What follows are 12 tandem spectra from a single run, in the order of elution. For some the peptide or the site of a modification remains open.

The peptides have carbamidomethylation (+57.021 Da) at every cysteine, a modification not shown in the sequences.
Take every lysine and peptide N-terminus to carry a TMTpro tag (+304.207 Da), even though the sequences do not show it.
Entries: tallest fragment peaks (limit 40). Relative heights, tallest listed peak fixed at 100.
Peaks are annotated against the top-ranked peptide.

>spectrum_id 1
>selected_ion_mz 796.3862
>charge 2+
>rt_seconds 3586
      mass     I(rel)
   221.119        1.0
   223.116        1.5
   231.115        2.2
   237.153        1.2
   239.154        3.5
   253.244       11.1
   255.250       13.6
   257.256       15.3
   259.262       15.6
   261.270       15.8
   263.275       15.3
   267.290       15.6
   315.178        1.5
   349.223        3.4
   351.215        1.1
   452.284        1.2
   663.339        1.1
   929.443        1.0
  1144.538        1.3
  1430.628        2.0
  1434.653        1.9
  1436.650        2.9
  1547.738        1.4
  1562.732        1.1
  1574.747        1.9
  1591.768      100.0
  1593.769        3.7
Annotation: {"b(1)": 452.284, "y(6)": 663.339, "b(5)": 929.443, "b(7)": 1144.538, "parent": 1591.768}
Peptide: FTCSESQVSSR (confidence 70%)

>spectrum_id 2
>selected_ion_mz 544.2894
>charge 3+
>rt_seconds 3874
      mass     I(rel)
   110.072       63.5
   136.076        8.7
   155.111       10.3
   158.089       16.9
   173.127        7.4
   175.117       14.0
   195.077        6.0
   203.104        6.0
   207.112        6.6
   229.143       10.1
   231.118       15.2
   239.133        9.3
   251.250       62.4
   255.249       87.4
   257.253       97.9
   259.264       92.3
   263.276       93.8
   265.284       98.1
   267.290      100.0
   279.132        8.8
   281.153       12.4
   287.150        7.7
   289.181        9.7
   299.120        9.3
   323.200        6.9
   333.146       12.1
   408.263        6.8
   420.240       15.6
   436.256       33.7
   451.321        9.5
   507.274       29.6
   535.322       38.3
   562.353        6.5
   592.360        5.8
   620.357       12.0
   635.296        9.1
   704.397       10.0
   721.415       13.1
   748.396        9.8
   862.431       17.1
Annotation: {"Imm-H": 110.072, "y(1)": 175.117, "a(1)": 408.263, "b(1)": 436.256, "b(2)": 535.322, "y(5)": 635.296, "y(6)": 748.396, "y(7)": 862.431}
Peptide: MVPHNLETTER (confidence 85%)
Monoisotopic mass: 1629.8469 Da

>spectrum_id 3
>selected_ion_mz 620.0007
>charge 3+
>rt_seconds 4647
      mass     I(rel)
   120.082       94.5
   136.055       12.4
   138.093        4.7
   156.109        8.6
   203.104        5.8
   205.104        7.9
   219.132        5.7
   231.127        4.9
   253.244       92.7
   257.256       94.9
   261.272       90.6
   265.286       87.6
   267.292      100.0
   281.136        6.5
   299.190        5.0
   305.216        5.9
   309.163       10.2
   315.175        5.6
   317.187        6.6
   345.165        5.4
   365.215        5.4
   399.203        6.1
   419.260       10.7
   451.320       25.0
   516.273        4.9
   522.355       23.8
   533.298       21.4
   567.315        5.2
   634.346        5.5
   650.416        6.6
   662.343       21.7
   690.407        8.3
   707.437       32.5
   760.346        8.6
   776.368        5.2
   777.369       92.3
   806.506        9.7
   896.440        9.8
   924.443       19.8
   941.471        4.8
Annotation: {"Imm-F": 120.082, "tag ion": 305.216, "b(1)": 419.260, "y(1)": 451.320, "b(2)-NH3": 516.273, "y(2)": 522.355, "b(2)": 533.298, "a(3)": 634.346, "y(3)": 650.416, "b(3)": 662.343, "y(4)-NH3": 690.407, "y(4)": 707.437, "b(4)-NH3": 760.346, "b(4)": 777.369, "y(5)": 806.506, "a(5)": 896.440, "b(5)": 924.443}
Peptide: NNEDFQVGQAK (confidence 99%)
Monoisotopic mass: 1856.9878 Da

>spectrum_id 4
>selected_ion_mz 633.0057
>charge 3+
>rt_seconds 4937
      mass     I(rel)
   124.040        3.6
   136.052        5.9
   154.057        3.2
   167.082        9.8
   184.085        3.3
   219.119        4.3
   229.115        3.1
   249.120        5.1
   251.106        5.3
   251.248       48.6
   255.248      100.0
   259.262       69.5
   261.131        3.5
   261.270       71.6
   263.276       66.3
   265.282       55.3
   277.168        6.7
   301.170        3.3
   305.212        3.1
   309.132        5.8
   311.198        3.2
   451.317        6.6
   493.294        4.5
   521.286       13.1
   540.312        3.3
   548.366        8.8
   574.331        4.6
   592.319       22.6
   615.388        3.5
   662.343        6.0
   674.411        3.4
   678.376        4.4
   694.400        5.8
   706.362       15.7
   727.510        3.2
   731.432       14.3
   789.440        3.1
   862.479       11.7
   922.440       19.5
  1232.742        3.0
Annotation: {"tag ion": 305.212, "y(1)": 451.317, "a(2)": 493.294, "b(2)": 521.286, "y(2)": 548.366, "b(3)": 592.319, "y(4)": 674.411, "b(4)": 706.362, "y(5)": 731.432, "y(6)": 862.479, "b(6)": 922.440}
Peptide: SEANTDLMGGS(-18.01)PK (confidence 85%)
Monoisotopic mass: 1895.9908 Da

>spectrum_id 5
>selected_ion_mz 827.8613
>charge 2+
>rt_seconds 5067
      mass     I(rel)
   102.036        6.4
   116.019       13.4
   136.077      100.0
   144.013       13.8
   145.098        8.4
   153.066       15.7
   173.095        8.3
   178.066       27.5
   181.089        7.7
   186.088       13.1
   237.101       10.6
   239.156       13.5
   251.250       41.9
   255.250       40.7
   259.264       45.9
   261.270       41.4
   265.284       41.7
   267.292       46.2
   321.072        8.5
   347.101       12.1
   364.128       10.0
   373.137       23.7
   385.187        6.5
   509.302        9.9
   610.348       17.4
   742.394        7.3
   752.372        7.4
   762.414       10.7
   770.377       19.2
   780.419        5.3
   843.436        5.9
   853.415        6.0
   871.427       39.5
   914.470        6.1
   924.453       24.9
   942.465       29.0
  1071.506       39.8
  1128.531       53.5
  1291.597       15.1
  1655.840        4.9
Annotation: {"Imm-Y": 136.077, "y(2)-H2O": 186.088, "y(3)-NH3": 347.101, "y(3)": 364.128, "b(2)": 509.302, "b(3)": 610.348, "b(4)-H2O": 752.372, "b(4)": 770.377, "a(5)": 843.436, "b(5)-H2O": 853.415, "b(5)": 871.427, "a(6)": 914.470, "b(6)-H2O": 924.453, "b(6)": 942.465, "b(7)": 1071.506, "b(8)": 1128.531, "b(9)": 1291.597}
Peptide: GFTCTAEGYCQG (confidence 99%)
Monoisotopic mass: 1653.7088 Da

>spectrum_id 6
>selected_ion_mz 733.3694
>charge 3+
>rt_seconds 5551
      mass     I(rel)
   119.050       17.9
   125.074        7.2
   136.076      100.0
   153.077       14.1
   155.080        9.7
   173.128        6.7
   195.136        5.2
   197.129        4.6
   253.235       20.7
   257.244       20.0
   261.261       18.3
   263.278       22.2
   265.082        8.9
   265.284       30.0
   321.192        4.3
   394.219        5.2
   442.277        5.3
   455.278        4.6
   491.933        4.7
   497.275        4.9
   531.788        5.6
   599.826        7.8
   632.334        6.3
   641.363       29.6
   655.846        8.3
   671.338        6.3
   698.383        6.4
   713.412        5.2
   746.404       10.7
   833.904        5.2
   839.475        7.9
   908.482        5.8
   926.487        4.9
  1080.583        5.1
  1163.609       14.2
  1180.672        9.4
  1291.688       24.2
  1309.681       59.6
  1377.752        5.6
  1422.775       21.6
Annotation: {"Imm-Y": 136.076, "b(3)++": 321.192, "b(1)": 442.277, "internal-PGTQL": 497.275, "b(8)-H2O++": 531.788, "b(3)": 641.363, "b(13)-NH3++": 833.904, "b(5)": 839.475, "b(6)-H2O": 908.482, "b(6)": 926.487, "b(8)": 1080.583, "b(9)-H2O": 1163.609, "b(10)-H2O": 1291.688, "b(10)": 1309.681, "b(11)": 1422.775}
Peptide: HAQPTSPGTQLCTVYYA (confidence 55%)

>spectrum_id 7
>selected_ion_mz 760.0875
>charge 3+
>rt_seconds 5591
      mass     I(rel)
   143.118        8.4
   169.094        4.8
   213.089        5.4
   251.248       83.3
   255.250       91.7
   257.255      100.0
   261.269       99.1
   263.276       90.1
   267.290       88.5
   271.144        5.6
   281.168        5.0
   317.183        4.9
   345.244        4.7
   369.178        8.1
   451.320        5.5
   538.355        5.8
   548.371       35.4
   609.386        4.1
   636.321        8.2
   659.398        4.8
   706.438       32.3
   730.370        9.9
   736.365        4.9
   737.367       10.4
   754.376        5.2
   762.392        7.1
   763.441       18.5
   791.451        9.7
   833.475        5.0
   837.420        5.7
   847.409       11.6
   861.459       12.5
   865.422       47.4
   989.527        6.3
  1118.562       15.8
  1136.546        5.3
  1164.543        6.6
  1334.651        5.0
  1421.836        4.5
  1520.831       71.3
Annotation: {"y(1)": 451.320, "y(2)": 538.355, "y(3)": 609.386, "y(4)": 706.438, "b(5)": 762.392, "b(6)": 861.459, "b(7)": 989.527, "b(8)": 1118.562}
Peptide: GVEGDVQEVQQVPASK (confidence 90%)
Monoisotopic mass: 2277.2462 Da

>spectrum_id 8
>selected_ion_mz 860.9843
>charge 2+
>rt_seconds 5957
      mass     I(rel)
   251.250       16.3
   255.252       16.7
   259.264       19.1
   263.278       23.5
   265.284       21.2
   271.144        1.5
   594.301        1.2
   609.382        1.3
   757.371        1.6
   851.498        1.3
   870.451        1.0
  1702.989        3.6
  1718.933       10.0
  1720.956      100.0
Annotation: {"b(3)": 594.301, "y(3)": 609.382, "b(4)": 757.371, "b(5)": 870.451, "parent": 1720.956}
Peptide: SSDYLLESAK (confidence 90%)
Monoisotopic mass: 1719.9540 Da

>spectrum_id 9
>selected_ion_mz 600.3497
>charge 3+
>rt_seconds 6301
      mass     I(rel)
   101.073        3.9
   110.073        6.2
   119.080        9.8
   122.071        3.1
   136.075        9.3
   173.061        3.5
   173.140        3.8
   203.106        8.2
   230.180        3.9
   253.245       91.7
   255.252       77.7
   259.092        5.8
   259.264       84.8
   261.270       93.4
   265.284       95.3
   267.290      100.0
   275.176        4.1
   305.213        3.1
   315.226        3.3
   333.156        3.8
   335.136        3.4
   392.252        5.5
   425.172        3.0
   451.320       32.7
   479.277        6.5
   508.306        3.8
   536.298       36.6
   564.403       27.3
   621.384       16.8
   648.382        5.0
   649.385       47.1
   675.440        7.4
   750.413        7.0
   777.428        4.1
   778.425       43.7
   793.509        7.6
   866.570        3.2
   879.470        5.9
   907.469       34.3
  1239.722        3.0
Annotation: {"tag ion": 305.213, "y(1)": 451.320, "b(2)": 479.277, "a(3)": 508.306, "b(3)": 536.298, "y(2)": 564.403, "a(4)": 621.384, "b(4)": 649.385, "y(3)-NH3": 675.440, "b(5)": 778.425, "y(4)": 793.509, "a(6)": 879.470, "b(6)": 907.469}
Peptide: SSGIEEVTQLK (confidence 99%)
Monoisotopic mass: 1798.0333 Da

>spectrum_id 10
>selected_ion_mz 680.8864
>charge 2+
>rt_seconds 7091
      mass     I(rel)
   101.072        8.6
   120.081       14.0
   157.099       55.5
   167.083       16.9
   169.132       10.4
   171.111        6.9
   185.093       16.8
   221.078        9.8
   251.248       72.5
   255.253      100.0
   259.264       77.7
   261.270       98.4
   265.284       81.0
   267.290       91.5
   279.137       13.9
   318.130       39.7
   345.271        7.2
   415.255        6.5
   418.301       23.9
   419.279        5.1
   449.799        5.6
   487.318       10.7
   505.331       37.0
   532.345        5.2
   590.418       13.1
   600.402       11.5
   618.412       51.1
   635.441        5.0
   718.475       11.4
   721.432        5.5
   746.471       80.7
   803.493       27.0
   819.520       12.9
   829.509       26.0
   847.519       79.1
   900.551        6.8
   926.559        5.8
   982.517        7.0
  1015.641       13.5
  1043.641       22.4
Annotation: {"Imm-Q": 101.072, "y(2)": 221.078, "y(3)": 318.130, "b(1)": 418.301, "b(2)-H2O": 487.318, "b(2)": 505.331, "a(3)": 590.418, "b(3)-H2O": 600.402, "b(3)": 618.412, "a(4)": 718.475, "b(4)": 746.471, "a(5)": 819.520, "b(5)-H2O": 829.509, "b(5)": 847.519, "b(6)-H2O": 926.559, "a(7)": 1015.641, "b(7)": 1043.641}
Peptide: LSLQTPVPSD (confidence 99%)
Monoisotopic mass: 1359.7570 Da

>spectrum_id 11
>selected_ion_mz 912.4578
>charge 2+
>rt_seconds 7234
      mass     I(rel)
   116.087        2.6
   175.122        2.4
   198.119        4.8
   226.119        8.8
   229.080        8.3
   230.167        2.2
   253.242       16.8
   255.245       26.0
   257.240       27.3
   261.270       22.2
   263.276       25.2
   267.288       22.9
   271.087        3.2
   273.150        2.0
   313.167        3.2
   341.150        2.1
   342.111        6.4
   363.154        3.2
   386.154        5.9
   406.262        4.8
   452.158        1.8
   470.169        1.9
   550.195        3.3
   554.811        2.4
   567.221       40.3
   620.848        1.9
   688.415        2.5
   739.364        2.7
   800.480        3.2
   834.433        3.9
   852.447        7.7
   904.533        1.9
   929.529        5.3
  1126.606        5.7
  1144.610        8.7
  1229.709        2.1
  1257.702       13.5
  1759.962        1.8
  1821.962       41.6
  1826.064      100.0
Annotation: {"y(2)": 342.111, "b(1)": 406.262, "y(3)-H2O": 452.158, "y(3)": 470.169, "y(4)-NH3": 550.195, "y(4)": 567.221, "b(5)": 800.480, "b(6)": 929.529, "b(8)-H2O": 1126.606, "b(8)": 1144.610, "a(9)": 1229.709, "b(9)": 1257.702}
Peptide: TPPSLENTLPQCY (confidence 99%)
Monoisotopic mass: 1822.9096 Da

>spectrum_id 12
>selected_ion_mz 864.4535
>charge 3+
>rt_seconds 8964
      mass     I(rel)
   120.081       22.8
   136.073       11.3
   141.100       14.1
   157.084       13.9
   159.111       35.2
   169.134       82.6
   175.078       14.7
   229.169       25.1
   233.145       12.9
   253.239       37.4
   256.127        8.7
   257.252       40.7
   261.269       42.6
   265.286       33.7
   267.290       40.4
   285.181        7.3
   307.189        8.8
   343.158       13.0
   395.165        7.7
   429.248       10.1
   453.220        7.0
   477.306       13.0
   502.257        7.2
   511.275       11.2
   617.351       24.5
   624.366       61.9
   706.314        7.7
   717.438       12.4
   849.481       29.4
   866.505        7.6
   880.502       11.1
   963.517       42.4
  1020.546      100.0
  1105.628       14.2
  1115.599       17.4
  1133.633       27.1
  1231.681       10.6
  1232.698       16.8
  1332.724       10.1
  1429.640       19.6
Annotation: {"Imm-F": 120.081, "b(2)": 477.306, "b(3)": 624.366, "b(5)": 849.481, "b(6)": 963.517, "b(7)": 1020.546, "a(8)": 1105.628, "b(8)": 1133.633, "b(9)": 1232.698}
Peptide: ATFPQNGLVVSSVDVQSVEPVD (confidence 90%)
Monoisotopic mass: 2590.3451 Da

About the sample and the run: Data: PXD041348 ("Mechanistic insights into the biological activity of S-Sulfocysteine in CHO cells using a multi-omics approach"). Sample: Cricetulus griseus. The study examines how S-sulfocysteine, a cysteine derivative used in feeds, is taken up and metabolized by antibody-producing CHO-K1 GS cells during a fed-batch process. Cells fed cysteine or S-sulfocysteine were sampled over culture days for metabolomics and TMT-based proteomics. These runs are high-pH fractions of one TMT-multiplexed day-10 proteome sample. Sample details: run type: fraction series; strain: CHO-K1 GS; material: cells; extract: tryptic peptides, high pH reversed-phase fraction; fraction: fraction 2. The protease used was trypsin. The instrument used was timsTOF Pro.